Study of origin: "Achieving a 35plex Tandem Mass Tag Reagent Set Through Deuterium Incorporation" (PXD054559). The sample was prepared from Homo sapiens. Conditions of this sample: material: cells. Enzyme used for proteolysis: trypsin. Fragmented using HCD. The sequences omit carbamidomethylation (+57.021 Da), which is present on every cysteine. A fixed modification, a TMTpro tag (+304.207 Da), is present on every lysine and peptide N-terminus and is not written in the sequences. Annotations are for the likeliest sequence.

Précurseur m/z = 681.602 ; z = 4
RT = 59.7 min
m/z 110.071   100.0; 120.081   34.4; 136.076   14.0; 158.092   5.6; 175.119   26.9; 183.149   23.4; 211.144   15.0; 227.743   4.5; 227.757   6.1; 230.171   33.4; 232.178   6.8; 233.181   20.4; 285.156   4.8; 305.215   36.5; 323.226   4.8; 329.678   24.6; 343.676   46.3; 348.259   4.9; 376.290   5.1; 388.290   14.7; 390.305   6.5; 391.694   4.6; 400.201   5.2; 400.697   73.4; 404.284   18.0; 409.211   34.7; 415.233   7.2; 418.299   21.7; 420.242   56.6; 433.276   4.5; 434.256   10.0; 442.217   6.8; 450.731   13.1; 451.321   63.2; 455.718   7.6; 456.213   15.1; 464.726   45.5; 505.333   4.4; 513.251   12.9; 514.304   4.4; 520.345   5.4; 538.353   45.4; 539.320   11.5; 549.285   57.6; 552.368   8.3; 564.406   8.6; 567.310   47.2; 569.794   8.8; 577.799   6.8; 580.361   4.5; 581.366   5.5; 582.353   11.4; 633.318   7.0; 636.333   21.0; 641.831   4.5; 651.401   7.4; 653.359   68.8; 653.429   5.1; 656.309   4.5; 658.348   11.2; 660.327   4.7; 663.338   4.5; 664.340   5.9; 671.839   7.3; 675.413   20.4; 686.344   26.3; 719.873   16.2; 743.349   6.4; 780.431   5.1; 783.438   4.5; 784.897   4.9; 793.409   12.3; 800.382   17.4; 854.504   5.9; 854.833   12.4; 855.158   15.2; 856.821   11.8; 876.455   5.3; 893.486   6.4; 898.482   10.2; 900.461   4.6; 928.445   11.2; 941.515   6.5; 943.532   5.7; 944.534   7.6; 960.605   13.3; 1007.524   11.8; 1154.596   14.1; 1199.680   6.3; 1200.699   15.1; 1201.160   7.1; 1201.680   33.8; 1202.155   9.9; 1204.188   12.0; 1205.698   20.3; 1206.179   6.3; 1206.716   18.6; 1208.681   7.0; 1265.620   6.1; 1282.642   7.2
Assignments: 451.321: y_1 +K, 538.353: y_2 +S, 675.413: y_3 +H, 893.486: y_4 +W[Dioxidation], 1007.524: y_5 +N, 1154.596: y_6 +F, 577.799: y_6++, 1282.642: y_7 +Q, 641.831: y_7++, 719.873: y_9++ +GV, 793.409: y_10++ +F, 898.482: y_12++ +PL, 434.256: b_1 +E, 549.285: b_2 +D, 686.344: b_3 +H, 343.676: b_3++, 800.382: b_4 +N, 400.697: b_4++, 928.445: b_5 +Q, 464.726: b_5++, 513.251: b_6++ +P, 569.794: b_7++ +L, 671.839: b_9++ +FG, 520.345: y_2-H2O, 876.455: y_4-NH3, 1265.620: y_7-NH3, 633.318: y_7-NH3++, 784.897: y_10-NH3++, 391.694: b_4-H2O++, 455.718: b_5-H2O++, 456.213: b_5-NH3++, 658.348: a_3, 183.149: PL-CO internal, 211.144: PL internal, 285.156: GVQ internal, 415.233: PLFG internal, 514.304: PLFGV internal, 110.071: imm(H), 120.081: imm(F), 305.215: intact tag
Suggested sequence: EDHNQPLFGVQFNW[Dioxidation]HSK (probable, 90%)
Mods: dioxidation on W14
Elemental formula: C111[13C]14H181N29[15N]4O35
Monoisotopic mass: 2722.3749 Da
Backbone bonds with an ion: 16 of 16
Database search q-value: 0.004
Organism: Homo sapiens
Neutral mass: 2722.379 Da
Residues whose order the peaks leave open: none